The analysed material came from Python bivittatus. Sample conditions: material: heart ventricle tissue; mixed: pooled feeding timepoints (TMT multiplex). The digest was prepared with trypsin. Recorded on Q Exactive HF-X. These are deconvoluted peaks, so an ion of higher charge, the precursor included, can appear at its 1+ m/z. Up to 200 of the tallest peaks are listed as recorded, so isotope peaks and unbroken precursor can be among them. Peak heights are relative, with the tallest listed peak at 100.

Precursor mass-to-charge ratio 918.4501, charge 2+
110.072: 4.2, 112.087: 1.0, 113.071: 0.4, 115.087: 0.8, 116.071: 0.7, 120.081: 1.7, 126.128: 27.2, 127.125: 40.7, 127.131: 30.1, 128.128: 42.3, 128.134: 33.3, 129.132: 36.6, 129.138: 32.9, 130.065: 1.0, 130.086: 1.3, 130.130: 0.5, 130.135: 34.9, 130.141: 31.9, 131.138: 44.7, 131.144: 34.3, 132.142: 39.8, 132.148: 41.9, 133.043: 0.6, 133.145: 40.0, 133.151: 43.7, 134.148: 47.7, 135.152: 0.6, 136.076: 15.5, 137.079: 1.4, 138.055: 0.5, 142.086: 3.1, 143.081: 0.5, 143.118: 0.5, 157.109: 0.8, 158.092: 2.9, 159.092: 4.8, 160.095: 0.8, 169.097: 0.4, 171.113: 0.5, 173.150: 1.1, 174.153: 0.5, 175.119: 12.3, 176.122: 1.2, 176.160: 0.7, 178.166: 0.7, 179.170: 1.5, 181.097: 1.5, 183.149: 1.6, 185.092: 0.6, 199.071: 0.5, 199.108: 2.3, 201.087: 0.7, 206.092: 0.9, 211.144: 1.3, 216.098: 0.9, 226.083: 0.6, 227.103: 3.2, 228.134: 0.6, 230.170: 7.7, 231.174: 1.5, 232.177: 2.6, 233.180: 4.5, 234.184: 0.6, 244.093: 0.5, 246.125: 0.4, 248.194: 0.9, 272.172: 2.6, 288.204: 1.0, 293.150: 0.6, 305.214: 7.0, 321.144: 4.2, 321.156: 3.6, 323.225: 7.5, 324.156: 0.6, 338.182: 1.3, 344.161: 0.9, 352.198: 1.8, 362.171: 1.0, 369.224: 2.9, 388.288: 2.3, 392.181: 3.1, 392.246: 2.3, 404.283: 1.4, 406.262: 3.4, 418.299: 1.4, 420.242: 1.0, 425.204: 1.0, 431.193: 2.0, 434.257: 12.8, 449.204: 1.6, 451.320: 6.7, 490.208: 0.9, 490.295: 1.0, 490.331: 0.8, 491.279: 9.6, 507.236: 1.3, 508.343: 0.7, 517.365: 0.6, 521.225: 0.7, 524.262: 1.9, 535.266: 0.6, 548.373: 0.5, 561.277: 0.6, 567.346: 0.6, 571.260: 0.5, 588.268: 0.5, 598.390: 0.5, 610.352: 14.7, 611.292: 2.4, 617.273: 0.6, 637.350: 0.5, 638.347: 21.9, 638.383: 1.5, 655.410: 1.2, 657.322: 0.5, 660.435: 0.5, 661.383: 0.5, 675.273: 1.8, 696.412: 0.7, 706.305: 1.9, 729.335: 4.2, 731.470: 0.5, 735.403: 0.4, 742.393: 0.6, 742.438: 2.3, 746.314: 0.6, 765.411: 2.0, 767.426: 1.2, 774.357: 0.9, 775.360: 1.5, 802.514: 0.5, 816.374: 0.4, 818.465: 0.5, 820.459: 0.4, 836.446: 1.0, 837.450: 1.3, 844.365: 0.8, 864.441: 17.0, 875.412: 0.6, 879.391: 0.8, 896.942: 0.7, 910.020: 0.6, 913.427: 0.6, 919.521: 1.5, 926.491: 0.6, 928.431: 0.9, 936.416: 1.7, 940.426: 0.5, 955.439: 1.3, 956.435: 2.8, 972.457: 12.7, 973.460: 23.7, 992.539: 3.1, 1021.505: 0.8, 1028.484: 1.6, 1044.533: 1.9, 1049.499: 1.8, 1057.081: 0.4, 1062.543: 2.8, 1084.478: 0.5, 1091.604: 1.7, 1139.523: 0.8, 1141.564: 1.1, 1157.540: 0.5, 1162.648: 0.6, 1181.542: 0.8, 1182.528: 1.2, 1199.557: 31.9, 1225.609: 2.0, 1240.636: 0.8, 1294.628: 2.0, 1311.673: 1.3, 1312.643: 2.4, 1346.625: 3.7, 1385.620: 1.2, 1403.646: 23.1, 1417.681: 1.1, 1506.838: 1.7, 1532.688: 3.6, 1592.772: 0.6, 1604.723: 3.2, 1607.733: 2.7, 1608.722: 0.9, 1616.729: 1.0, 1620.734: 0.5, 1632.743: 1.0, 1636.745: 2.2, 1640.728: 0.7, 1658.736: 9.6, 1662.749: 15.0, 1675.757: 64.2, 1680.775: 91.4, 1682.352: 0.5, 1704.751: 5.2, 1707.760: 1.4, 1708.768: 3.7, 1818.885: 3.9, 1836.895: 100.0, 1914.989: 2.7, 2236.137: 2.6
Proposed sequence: [+304.2071]-EGFPEPTYSWYR (0.99)
Calculated monoisotopic mass: 1834.8851 Da
Cleavages seen: 11 of 11
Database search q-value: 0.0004
Precursor neutral mass: 1834.886 Da
Assignments:
112.087: immonium R-17
120.081: immonium F
126.128: tag reporter
127.125: tag reporter
127.131: tag reporter
128.128: tag reporter
128.134: tag reporter
129.132: tag reporter
129.138: tag reporter
130.130: tag reporter
130.135: tag reporter
130.141: tag reporter
131.138: tag reporter
131.144: tag reporter
132.142: tag reporter
132.148: tag reporter
133.145: tag reporter
133.151: tag reporter
134.148: tag reporter
135.152: tag reporter
136.076: immonium Y
137.079: immonium Y isotope
157.109: y1-18
158.092: y1-17
159.092: immonium W
160.095: immonium W isotope
175.119: y1
176.122: y1 isotope
305.214: whole tag
321.156: y2-17
324.156: internal PEP
338.182: y2
344.161: internal PTY-18
362.171: internal PTY
406.262: a1
425.204: internal PEPT
431.193: internal GFPE
434.257: b1
449.204: internal PTYS
491.279: b2
507.236: y3-17
524.262: y3
588.268: internal PEPTY
610.352: a3
611.292: y4
638.347: b3
735.403: b4
774.357: y5
836.446: a5
864.441: b5
875.412: y6
955.439: y7-17
972.457: y7
1044.533: b7-18
1062.543: b7
1084.478: y8-17
1225.609: b8
1294.628: b9-18
1312.643: b9
1385.620: y11-17